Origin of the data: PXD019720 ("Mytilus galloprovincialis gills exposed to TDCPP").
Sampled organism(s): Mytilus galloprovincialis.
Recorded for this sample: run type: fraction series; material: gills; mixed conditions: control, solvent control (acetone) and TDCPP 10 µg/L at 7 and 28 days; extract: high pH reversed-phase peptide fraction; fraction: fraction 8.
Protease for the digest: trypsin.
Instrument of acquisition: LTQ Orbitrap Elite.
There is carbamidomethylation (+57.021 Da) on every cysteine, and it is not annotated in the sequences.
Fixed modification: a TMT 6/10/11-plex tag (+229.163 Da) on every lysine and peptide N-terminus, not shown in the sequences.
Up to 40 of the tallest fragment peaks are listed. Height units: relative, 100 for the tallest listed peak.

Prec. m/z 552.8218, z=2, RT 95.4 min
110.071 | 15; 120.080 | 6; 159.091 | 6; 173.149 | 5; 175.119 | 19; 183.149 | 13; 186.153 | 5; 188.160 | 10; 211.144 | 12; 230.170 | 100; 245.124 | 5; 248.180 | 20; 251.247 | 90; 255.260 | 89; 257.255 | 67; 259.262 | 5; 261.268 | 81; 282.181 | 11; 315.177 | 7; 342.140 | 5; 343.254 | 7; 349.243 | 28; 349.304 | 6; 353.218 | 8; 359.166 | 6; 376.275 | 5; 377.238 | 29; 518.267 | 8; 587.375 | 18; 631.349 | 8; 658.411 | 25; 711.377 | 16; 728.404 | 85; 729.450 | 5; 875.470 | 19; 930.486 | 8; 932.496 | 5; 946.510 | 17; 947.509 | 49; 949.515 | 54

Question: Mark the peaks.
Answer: y1 +R at 175.12, y5 at 518.27, y6 +L at 631.35, y7 +P at 728.40, b1 +F at 377.24, b3 +PL at 587.38, b4 +A at 658.41, b5 +A at 729.45, y2-17 at 245.12, y3-17 at 359.17, y7-17 at 711.38, a1 at 349.24, internal PLA at 282.18, internal PLAA at 353.22, immonium F at 120.08, tag ion at 230.17

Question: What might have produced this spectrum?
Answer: FPLAANSR (99%)

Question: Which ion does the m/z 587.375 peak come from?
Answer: At m/z 587.375: b3, corresponding to the first 3 residues (FPL), charge 1+.